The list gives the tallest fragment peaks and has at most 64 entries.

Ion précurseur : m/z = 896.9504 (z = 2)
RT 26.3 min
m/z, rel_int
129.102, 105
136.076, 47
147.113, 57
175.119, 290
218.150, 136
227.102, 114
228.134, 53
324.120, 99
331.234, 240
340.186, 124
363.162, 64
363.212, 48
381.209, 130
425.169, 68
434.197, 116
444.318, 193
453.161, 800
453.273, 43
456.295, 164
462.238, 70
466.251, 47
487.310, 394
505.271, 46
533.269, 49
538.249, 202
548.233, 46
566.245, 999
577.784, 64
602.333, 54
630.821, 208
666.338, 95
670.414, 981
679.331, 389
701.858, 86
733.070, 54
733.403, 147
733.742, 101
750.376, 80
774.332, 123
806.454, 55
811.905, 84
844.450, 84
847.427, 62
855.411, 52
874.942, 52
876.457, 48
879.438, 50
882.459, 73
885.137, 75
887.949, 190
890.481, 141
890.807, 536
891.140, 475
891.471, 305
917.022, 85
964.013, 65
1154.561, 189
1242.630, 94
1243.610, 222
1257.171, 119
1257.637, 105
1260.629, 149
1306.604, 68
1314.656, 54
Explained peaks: 175.119 is y(1) +R, 487.310 is y(4) +GVR, 602.333 is y(5) +D, 844.450 is y(7) +LE, 466.251 is y(8)^2 +S, 1260.629 is y(11) +PMT, 630.821 is y(11)^2, 666.338 is y(12)^2 +A, 701.858 is y(13)^2 +A, 811.905 is y(15)^2 +GY, 847.427 is y(16)^2 +A, 228.134 is b(3) +VAG, 462.238 is b(5) +YA, 533.269 is b(6) +A, 1306.604 is b(13), 1242.630 is y(11)-H2O, 1243.610 is y(11)-NH3, 1314.656 is y(12)-NH3, 887.949 is precursor-H2O^2, 136.076 is immonium Y
First choice: VAGYAAPMTSLEDGVRR (probable)
Mods: none
Organism: Akkermansia muciniphila
Measured neutral mass: 1791.886 Da
Residues whose order the peaks leave open: P7-T9, L11-E12, G14-R16

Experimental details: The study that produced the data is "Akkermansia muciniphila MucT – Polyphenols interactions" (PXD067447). Sample origin: Akkermansia muciniphila ATCC BAA-835. The proteins underwent trypsin digestion. Mass spectrometer Orbitrap Exploris 480, fragmentation HCD.